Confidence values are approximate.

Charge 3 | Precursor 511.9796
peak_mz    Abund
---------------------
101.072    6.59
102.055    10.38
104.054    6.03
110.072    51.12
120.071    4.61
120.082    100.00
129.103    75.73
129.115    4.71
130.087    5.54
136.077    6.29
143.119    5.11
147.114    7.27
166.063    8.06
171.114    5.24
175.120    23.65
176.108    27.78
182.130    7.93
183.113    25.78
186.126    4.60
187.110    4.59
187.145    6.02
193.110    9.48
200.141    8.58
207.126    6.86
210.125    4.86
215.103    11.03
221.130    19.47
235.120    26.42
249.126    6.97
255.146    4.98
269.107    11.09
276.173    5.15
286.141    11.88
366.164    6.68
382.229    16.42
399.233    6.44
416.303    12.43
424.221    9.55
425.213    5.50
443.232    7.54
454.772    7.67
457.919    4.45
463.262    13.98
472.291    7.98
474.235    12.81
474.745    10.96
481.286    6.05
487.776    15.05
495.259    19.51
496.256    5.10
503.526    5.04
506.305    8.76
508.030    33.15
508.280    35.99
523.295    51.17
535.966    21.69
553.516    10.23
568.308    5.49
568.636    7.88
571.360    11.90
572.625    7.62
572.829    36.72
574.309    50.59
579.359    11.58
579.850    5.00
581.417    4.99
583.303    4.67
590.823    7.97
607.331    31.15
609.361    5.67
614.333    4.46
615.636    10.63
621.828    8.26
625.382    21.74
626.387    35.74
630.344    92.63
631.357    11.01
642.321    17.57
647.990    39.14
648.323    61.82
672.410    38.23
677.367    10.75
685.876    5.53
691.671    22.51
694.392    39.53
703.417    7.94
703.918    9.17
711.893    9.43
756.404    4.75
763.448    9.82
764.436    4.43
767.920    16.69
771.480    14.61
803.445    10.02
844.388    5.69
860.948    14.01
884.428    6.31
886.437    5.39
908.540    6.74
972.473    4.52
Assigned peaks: H immonium = 110.07 | R immonium = 129.12 | y1 = 175.12 | b2 = 186.13 | y2-NH3 = 255.15 | b7++ = 382.23 | y8++ = 454.77 | y4 = 472.29 | prec-NH3+++ = 506.31 | y5 = 571.36 | b6-NH3 = 609.36 | b6 = 626.39 | y6 = 672.41 | y13++ = 703.42 | y13++ iso1 = 703.92 | b7 = 763.45 | y7 = 771.48 | y8 = 908.54
Matches:
#1 KGDLLVHVTVVTPR, probability 0.99
Mods: none; Formula: C69H120N20O19; Calculated mass: 1532.9039 Da; Mass error: +8.5 ppm; Bonds covered: 8 of 13; Precursor neutral mass: 1532.917 Da

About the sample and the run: Recorded for this sample: material: cells; genotype: wild type; treatment: electron donor: ethanol; dose: 20 mM; medium: sulfate basal medium with cobalt and vitamin B12; time: mid-exponential phase. Proteolysis: trypsin. Note that the data were acquired on Orbitrap Exploris 480 with HCD fragmentation.